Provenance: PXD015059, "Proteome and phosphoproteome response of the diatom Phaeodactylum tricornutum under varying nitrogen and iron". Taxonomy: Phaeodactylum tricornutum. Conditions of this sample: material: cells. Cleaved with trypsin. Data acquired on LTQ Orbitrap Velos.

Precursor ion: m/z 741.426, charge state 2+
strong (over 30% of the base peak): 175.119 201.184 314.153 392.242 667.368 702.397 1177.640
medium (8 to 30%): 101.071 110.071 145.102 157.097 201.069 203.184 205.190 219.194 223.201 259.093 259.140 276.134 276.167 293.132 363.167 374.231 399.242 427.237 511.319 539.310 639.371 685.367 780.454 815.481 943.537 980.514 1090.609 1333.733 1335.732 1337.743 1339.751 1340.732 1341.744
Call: (+304.21)-SFQLPCLITR, confident, 99%
Chemical formula: C60[13C]7H112N17[15N]O17S
Theoretical neutral mass: 1480.8379 Da
Explained intensity: 58%
Bond coverage: 7 of 9
Protein: NAD(P)-binding domain-containing protein (PHATRDRAFT_47152, B7G2N7)
Position in protein: 250-259
Precursor neutral mass: 1480.837 Da
Matched peaks:
101.07 imm. Q
175.12 y(1)
201.07 internal PC
259.14 y(2)-NH3
276.13 internal FQ
276.17 y(2)
314.15 internal LPC
392.24 b(1)
399.24 y(7)-H2O^2
427.24 internal LPCL
511.32 a(2)
539.31 b(2)
639.37 a(3)
667.37 b(3)
685.37 y(6)-NH3
702.40 y(6)
780.45 b(4)
815.48 y(7)
943.54 y(8)
980.51 b(6)
1090.61 y(9)